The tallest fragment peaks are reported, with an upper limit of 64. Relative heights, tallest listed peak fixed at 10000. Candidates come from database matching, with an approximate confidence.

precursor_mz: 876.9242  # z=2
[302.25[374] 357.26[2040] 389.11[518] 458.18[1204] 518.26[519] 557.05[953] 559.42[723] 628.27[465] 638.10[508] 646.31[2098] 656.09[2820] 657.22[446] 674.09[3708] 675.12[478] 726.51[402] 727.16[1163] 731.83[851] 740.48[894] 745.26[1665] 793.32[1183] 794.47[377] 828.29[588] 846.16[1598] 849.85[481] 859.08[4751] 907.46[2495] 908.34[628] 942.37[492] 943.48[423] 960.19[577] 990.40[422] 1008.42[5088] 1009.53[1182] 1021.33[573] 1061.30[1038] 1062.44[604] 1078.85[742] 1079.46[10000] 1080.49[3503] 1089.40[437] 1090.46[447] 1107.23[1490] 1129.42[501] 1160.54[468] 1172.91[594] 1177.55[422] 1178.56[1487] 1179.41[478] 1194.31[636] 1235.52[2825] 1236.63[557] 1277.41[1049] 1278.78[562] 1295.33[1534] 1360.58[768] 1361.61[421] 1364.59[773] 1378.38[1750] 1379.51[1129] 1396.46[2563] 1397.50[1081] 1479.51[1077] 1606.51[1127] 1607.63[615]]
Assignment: SWDEGVATNFSTTPLK, firm
Mods: none
Chemical formula: C78H117N19O27
Mass error: -1.6 ppm
Explained intensity: 84%
Cleavages seen: 13 of 15
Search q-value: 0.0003
Observed mass: 1751.834 Da
Order not fixed by the main ion series: S1-W2, P14-L15
Annotation:
1079.46  y(10)
1008.42  y(9)
674.09  b(6)
1080.49  y(10) 13C
1235.52  y(12)
656.09  b(6)-H2O
1396.46  b(13)
907.46  y(8)
646.31  y(6)
357.26  y(3)
1378.38  b(13)-H2O
745.26  b(7)
846.16  b(8)
1295.33  b(12)
1107.23  b(10)
1178.56  y(11)
458.18  y(4)
793.32  y(7)
1009.53  y(9) 13C
727.16  b(7)-H2O
1606.51  b(15)
1397.50  b(13) 13C
1479.51  y(14)
1277.41  b(12)-H2O
1061.30  y(10)-H2O
557.05  b(5)-H2O
740.48  y(14)(2+)
1364.59  y(13)
559.42  y(5)
1194.31  b(11)
908.34  y(8) 13C
1607.63  b(15) 13C
828.29  b(8)-H2O
960.19  b(9)
1236.63  y(12) 13C
518.26  b(4)
389.11  b(3)
942.37  b(9)-H2O
1179.41  y(11) 13C
675.12  b(6) 13C
1160.54  y(11)-H2O
628.27  y(6)-H2O
1090.46  b(10)-NH3
657.22  b(6)-H2O 13C
1089.40  b(10)-H2O
990.40  y(9)-H2O
1177.55  b(11)-NH3
794.47  y(7) 13C

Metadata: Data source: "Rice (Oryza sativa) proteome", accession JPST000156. Sample from Oryza sativa. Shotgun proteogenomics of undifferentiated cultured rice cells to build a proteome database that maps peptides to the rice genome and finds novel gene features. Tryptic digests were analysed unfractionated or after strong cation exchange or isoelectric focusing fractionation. Sample details: material: undifferentiated cultured cells; extract: tryptic digest; fraction: IEF fraction 1. Digest: trypsin. Analysis was carried out on LTQ Orbitrap. Fragment masses are of low resolution, good to about 0.5 m/z.